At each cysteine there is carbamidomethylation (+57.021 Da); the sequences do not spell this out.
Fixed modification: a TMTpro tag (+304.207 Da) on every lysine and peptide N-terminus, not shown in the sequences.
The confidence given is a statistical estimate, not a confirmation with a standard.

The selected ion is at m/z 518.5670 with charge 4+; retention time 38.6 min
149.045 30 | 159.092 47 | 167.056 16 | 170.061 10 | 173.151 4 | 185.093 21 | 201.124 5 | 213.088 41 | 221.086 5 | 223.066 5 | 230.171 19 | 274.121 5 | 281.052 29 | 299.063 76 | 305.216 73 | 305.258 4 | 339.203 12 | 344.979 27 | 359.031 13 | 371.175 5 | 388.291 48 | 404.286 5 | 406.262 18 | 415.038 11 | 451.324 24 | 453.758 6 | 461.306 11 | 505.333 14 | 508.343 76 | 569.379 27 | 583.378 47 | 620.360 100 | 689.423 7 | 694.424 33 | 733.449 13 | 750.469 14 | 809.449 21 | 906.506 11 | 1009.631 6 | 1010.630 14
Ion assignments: {"620.360": "b3", "508.343": "y2", "305.216": "tag ion", "583.378": "b5++", "159.092": "Imm-W", "213.088": "int PD", "694.424": "y3", "451.324": "y1", "185.093": "int PD-CO", "809.449": "y4", "406.262": "b1", "505.333": "b2", "733.449": "b4", "339.203": "y3-NH3++", "906.506": "y5", "689.423": "b7++", "453.758": "y5++"}
Interpretation: TVDLKPDWGK [confident]
Mods: only the fixed ones | Molecular formula: C77[13C]21H158N16[15N]6O25 | Precursor error: +4.5 ppm | Intensity explained: 59% | Bonds covered: 9 of 9 | From protein: Stress-induced-phosphoprotein 1 (Stip1, Q60864) | Location: 64-73 | Neutral mass: 2070.239 Da

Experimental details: This sample is of Mus musculus origin. Recorded for this sample: material: medial prefrontal cortex. The sample was digested using trypsin. Which instrument? Orbitrap Fusion Lumos.